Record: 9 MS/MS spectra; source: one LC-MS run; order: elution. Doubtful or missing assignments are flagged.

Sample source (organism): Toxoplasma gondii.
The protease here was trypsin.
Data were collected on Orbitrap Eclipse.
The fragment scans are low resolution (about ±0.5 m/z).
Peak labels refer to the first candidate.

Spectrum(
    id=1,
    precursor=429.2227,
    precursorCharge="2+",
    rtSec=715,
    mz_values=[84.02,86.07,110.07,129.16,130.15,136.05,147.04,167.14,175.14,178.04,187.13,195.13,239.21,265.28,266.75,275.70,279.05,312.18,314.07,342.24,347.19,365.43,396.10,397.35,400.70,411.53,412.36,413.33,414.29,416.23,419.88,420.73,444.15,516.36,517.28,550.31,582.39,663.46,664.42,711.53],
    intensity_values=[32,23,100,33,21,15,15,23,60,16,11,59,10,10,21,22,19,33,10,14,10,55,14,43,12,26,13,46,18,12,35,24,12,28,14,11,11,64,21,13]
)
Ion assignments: 175.14 -> y1, 516.36 -> y5, 663.46 -> y6, 195.13 -> b2, 342.24 -> b3, 413.33 -> b4, 167.14 -> a2, 110.07 -> imm(H), 664.42 -> y6 iso1
Peptide call: GHFAQAAR
Posterior probability: 85%
Chemical formula: C37H56N14O10 | Mass error: +0.5 ppm

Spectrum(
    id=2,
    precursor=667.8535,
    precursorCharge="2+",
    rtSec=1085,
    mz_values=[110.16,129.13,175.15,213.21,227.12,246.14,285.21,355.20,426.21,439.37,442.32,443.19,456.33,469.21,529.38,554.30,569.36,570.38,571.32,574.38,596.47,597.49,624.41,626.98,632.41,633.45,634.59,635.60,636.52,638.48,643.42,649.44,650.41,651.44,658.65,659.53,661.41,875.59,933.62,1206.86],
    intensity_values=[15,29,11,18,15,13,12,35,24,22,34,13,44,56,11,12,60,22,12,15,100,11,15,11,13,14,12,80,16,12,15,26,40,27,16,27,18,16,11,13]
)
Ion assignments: 442.32 -> y4, 933.62 -> y8, 129.13 -> y1-H2O, 554.30 -> y5-NH3, 285.21 -> b3-H2O, 658.65 -> prec-H2O++, 443.19 -> y4 iso1
Peptide call: KSSVSFQEPPTK
Posterior probability: 80%

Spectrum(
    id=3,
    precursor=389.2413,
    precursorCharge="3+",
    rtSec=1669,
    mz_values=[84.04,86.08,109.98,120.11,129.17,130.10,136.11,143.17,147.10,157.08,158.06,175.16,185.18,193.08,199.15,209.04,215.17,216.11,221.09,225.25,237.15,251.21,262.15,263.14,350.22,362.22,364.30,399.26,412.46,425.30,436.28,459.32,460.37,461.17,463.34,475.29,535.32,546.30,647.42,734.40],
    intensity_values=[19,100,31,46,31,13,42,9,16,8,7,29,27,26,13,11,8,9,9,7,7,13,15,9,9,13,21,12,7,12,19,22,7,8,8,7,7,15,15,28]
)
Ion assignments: none
Peptide call: unidentified

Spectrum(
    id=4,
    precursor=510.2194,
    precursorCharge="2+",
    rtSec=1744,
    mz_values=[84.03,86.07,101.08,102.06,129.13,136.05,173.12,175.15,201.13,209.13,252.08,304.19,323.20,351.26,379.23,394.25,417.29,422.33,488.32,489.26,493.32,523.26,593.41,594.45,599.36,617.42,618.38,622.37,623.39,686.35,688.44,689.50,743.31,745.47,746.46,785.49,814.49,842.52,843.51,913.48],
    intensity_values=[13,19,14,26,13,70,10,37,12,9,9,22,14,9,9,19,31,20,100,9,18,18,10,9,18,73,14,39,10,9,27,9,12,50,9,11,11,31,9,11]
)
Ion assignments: none
Peptide call: no reliable match

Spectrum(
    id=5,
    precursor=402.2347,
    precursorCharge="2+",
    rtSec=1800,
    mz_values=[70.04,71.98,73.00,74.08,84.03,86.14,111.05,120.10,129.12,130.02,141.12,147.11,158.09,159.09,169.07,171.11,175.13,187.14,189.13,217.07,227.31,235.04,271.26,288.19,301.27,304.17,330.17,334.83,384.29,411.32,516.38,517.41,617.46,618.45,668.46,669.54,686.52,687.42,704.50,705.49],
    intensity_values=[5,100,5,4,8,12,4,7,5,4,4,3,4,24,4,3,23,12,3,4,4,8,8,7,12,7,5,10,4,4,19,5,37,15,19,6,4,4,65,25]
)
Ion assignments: 175.13 -> y1, 516.38 -> y4, 617.46 -> y5, 704.50 -> y6, 187.14 -> b2, 158.09 -> y1-NH3, 271.26 -> y2-NH3, 384.29 -> y3-NH3, 686.52 -> y6-H2O, 169.07 -> b2-H2O, 159.09 -> a2, 86.14 -> imm(L/I), 517.41 -> y4 iso1, 618.45 -> y5 iso1, 705.49 -> y6 iso1
Peptide call: VSTDLLR
Posterior probability: 85%
Chemical formula: C34H62N10O12 | Mass error: -0.0 ppm

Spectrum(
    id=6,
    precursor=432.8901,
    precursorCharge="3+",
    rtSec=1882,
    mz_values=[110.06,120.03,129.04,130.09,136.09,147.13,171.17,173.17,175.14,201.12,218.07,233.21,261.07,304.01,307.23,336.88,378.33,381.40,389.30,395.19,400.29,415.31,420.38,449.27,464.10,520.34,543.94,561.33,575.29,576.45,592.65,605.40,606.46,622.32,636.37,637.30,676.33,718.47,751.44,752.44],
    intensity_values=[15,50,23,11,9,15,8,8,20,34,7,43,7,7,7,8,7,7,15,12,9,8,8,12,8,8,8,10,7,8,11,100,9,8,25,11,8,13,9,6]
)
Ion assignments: 147.13 -> y1, 307.23 -> y2, 378.33 -> y3, 449.27 -> y4, 676.33 -> y6, 395.19 -> y7++, 464.10 -> y8++, 543.94 -> y9++, 592.65 -> y10++, 129.04 -> y1-H2O, 110.06 -> imm(H)
Peptide call: LPC(cam)HLNLAAC(cam)K
Posterior probability: 99%
Chemical formula: C55H93N17O15S2 | Mass error: +0.5 ppm

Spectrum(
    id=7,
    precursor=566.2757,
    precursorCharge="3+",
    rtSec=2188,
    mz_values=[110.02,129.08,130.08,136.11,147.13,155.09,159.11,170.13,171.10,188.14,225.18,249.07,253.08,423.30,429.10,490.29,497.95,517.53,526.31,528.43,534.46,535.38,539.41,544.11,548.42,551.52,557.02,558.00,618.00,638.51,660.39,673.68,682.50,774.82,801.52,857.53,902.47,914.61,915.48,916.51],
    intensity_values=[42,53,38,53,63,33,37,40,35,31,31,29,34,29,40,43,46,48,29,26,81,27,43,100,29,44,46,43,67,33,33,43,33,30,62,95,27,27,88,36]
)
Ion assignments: none
Peptide call: unknown

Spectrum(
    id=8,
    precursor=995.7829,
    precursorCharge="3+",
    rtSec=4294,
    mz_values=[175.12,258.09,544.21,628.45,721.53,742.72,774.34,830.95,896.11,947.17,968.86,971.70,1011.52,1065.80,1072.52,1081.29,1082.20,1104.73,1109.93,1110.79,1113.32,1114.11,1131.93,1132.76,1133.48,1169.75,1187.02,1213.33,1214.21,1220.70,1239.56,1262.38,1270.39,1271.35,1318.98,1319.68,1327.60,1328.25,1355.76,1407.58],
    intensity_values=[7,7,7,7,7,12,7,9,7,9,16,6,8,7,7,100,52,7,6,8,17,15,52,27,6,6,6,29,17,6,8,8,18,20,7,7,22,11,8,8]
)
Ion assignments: none
Peptide call: unidentified

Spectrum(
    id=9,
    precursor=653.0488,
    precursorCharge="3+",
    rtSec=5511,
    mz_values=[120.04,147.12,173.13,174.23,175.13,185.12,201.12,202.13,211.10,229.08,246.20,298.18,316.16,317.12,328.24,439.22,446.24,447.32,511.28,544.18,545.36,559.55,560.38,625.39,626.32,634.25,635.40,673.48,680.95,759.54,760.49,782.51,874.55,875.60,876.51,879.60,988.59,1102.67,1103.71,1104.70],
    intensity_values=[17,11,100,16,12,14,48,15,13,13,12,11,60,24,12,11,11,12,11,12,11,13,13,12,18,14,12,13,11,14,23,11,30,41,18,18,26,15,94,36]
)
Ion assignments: none
Peptide call: unknown